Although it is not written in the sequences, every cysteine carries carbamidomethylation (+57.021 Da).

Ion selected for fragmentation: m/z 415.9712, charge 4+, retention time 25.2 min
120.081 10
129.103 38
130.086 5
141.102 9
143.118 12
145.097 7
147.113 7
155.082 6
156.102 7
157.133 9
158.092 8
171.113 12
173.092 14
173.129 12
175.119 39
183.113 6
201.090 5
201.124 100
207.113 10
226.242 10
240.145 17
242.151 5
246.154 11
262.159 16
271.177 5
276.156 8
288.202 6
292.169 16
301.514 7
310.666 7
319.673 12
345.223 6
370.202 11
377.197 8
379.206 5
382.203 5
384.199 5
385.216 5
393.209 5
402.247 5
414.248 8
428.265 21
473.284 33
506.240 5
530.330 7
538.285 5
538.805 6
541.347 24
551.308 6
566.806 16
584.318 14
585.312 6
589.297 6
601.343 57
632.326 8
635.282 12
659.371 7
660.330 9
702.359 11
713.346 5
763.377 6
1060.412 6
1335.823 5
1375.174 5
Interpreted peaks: y1 at 175.119, y2 at 246.154, y3 at 377.197, y4 at 506.240, y5 at 635.282, y6 at 763.377, y12++ at 702.359, b4 at 414.248, b5 at 551.308, b5++ at 276.156, b6++ at 319.673, b7++ at 393.209, y1-NH3 at 158.092, b2-H2O at 240.145, b6-H2O++ at 310.666, b7-H2O++ at 384.199, immonium F at 120.081
Top hit: TRVGHSFIKEEMAR (99%)
PTMs: none; Chemical formula: C71H117N23O21S; Calculated mass: 1659.8515 Da; Bond coverage: 11 of 13

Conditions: Material from Streptomyces peucetius subsp. caesius was analysed. Proteins were subjected to digestion with trypsin. Tandem mass spectra were obtained on Q Exactive HF by means of HCD fragmentation.